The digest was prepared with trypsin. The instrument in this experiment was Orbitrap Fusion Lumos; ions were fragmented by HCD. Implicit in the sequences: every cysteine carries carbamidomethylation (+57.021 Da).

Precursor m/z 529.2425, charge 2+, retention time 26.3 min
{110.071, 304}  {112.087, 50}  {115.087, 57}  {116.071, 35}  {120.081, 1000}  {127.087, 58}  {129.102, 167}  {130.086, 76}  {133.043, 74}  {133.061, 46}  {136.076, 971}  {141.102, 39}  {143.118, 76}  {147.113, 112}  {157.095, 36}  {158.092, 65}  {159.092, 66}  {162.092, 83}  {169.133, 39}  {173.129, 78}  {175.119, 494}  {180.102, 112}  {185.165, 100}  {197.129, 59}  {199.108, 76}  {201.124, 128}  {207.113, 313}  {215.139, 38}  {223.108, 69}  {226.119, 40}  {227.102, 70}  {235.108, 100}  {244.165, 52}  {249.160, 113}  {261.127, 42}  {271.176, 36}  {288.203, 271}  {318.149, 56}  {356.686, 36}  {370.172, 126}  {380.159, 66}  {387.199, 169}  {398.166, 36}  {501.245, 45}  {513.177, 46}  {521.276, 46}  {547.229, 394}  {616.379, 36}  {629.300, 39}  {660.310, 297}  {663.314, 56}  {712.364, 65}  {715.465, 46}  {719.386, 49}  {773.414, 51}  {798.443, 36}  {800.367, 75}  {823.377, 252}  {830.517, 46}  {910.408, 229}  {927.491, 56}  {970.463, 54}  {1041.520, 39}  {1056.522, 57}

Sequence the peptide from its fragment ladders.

The precursor m/z of 529.2425 at charge 2+ translates to a neutral mass of 1056.470 Da.

The y ions, taken from the C-terminus, build up from water plus a proton (19.018):
y1 175.119: +156.101 = R
y3 387.199: +212.080 = possibly D + P
y4 547.229: +160.030 = C(+57.02)
y5 660.310: +113.081 = L/I
y6 823.377: +163.067 = Y
y7 910.408: +87.031 = S
Last y -> MH+ (whole peptide): 147.07 = F

The steps fix FSYLC<212.080>R, where a mass stands for residues that they leave open. L is written for L/I.

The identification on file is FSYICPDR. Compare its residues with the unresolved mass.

PD accounts for the 212.080 gap (calc. 212.080).
Total: 1056.470 Da calculated, 1056.470 Da from the precursor.

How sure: confident
Peak assignments:
Imm-R-NH3 112.087
Imm-F 120.081
Imm-C(cam) 133.043
Imm-Y 136.076
y1-NH3 158.092
y1 175.119
a2 207.113
b2 235.108
a3 370.172
b3-H2O 380.159
y3 387.199
y4 547.229
y5 660.310
y6 823.377
y7 910.408